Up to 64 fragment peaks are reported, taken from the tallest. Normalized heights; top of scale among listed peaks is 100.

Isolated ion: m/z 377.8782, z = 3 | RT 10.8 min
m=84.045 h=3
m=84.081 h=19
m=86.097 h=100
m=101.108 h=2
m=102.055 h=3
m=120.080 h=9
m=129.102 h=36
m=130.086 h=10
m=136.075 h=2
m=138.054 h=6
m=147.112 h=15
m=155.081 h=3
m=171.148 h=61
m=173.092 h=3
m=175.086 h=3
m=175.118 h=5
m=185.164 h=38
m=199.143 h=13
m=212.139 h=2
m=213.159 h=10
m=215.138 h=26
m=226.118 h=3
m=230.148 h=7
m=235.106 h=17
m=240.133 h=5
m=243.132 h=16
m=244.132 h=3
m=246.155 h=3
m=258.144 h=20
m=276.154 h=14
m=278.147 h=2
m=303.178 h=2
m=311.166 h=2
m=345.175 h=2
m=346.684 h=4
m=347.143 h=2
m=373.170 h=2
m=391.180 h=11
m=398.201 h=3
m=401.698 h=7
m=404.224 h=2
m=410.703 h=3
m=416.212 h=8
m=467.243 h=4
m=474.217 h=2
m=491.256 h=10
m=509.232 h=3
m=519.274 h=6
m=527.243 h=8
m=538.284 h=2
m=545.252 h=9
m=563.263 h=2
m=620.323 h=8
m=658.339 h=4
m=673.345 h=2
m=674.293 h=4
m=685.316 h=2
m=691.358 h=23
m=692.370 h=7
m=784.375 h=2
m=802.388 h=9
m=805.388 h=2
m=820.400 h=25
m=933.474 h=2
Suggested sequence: VVIEATKDEK
Reliability: near certain, 99%
Close rivals: none found
PTMs: none; Chemical formula: C49H86N12O18; Calculated monoisotopic mass: 1130.6183 Da; Precursor mass error: -4.9 ppm; Intensity explained: 80%; Bonds covered: 8 of 9; Species: Nitrospira moscoviensis; Observed mass: 1130.613 Da; Stretches of unproven order: none
Labelled peaks: 84.045 immonium E-H2O | 84.081 immonium K-NH3 | 86.097 immonium L/I | 101.108 immonium K | 102.055 immonium E | 129.102 y1-H2O | 130.086 y1-NH3 | 147.112 y1 | 155.081 internal-AT-H2O | 171.148 a2 | 173.092 internal-AT | 185.164 internal-VI-CO | 199.143 b2 | 212.139 internal-TK-H2O | 213.159 internal-VI | 215.138 internal-IE-CO | 230.148 internal-TK | 243.132 internal-IE | 258.144 y2-H2O | 276.154 y2 | 345.175 internal-TKD | 373.170 y3-H2O | 391.180 y3 | 401.698 y7-H2O(2+) | 410.703 y7(2+) | 416.212 internal-ATKD | 467.243 y8(2+) | 474.217 internal-TKDE | 519.274 y4 | 620.323 y5 | 673.345 y6-H2O | 691.358 y6 | 802.388 y7-H2O | 820.400 y7

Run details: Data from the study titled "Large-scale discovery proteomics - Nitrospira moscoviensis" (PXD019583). Taxon: Nitrospira moscoviensis. Experimental condition: run type: fraction series; strain: M-1; genome: NZ_CP011801.1; material: cells; medium: NOB mineral salts medium with nitrite; setting: membrane bioreactor, steady state; extract: soluble protein fraction, high pH reversed-phase fractionated; fraction: high pH fraction 1. The protease used was trypsin. Analysis was carried out on Q Exactive.